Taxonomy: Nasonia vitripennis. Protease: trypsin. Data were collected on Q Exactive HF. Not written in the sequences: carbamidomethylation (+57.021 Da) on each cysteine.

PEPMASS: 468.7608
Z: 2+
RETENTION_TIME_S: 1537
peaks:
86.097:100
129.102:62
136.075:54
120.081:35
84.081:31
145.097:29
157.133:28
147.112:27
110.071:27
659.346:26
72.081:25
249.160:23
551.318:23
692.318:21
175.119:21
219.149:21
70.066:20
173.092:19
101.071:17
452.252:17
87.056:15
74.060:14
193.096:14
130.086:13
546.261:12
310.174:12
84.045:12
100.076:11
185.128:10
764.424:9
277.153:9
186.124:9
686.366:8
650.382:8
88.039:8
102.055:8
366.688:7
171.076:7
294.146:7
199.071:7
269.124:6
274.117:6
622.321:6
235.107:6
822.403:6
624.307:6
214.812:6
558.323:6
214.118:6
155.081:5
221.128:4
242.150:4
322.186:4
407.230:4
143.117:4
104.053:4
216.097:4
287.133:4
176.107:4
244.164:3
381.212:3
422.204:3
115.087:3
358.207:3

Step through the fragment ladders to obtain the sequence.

The precursor ion (m/z 468.7608, charge 2+) has a neutral mass of 935.507 Da.

y ions read from the C-terminal end; the starting point is water plus a proton (19.018):
y1 147.112: +128.094 = K
y2 310.174: +163.062 = Y
y3 381.212: +71.038 = A
y4 452.252: +71.040 = A
y5 551.318: +99.066 = V
y6 650.382: +99.064 = V
y7 764.424: +114.042 = N
Last y ion to MH+: 172.09 = a gap that may be A + T (this step gives no order)

b ladder, starting at 1.007 for a proton, read from the N-terminus:
b2 173.092: +172.085 = a gap that may be A + T (this step gives no order)
b3 287.133: +114.041 = N

What the steps support is [172.085 Da]NVVAAYK; they leave the rest open.

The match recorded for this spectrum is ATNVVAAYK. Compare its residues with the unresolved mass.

AT accounts for the 172.085 gap (calc. 172.085).
The peptide's calculated mass is 935.508 Da.

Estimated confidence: very high, 99%
Annotated peaks: 129.102 is y1-18 | 136.075 is imm Y | 84.081 is imm K-17 | 145.097 is a2 | 147.112 is y1 | 72.081 is imm V | 551.318 is y5 | 173.092 is b2 | 452.252 is y4 | 87.056 is imm N | 74.060 is imm T | 130.086 is y1-17 | 310.174 is y2 | 764.424 is y7 | 650.382 is y6 | 269.124 is b3-18 | 155.081 is b2-18 | 242.150 is int VAA | 287.133 is b3 | 381.212 is y3